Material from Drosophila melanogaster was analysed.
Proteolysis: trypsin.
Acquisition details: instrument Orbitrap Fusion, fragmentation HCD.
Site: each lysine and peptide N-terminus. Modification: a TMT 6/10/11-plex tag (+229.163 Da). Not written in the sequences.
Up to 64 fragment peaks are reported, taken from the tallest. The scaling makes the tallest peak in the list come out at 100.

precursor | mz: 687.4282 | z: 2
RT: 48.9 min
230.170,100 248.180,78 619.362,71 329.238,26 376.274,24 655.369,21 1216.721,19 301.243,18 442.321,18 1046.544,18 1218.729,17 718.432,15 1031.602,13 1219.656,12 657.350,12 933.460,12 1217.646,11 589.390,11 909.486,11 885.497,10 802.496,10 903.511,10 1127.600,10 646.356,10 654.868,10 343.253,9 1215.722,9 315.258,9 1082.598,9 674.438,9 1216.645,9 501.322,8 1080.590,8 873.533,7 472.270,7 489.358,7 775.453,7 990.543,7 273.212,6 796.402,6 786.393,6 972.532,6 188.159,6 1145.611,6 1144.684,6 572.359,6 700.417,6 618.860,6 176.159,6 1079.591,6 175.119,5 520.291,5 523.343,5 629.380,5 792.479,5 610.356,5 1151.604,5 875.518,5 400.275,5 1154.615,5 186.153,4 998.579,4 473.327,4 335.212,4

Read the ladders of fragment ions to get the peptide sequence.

Precursor m/z 687.4282 at 2+ works out to 1372.842 Da neutral mass.

The y ladder begins at 19.018 (water plus a proton) and is read from the C-terminus:
y1 376.274: +357.256 = K(+229.16)
y2 489.358: +113.084 = L/I
y4 674.438: +185.080 = a gap consistent with A + N, or G + Q
y(n) 802.496: +128.058 = a gap consistent with Q, or A + G
y(n) 873.533: +71.037 = A
y(n) 1031.602: +158.069 = a gap consistent with A + S, or G + T
From: last y ion; to: whole peptide (MH+); difference: 342.25 = L/I with the terminal +229.16

b series, read from the N-terminus, beginning at a proton (1.007):
b1 343.253: +342.246 = L/I with the terminal +229.16
b2 400.275: +57.022 = G
b3 501.322: +101.047 = T
b4 572.359: +71.037 = A
b5 629.380: +57.021 = G
b6 700.417: +71.037 = A
b8 885.497: +185.080 = a gap consistent with A + N, or G + Q
b9 998.579: +113.082 = L/I
From the last b ion to the whole peptide (MH+, less water): 357.26 = K(+229.16)

That gives LGTAGA<185.080>LK; these steps do not settle the rest. L = Leu or Ile.

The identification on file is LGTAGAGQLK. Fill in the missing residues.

GQ weighs 185.080, for the gap of 185.080.
Calculated mass 1372.844 Da; observed 1372.842 Da.

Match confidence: almost certain
Annotation:
230.170 → intact tag
315.258 → a1+
343.253 → b1+
376.274 → y1+
400.275 → b2+
473.327 → a3+
489.358 → y2+
501.322 → b3+
572.359 → b4+
629.380 → b5+
674.438 → y4+
700.417 → b6+
802.496 → y6+
873.533 → y7+
885.497 → b8+
998.579 → b9+
1031.602 → y9+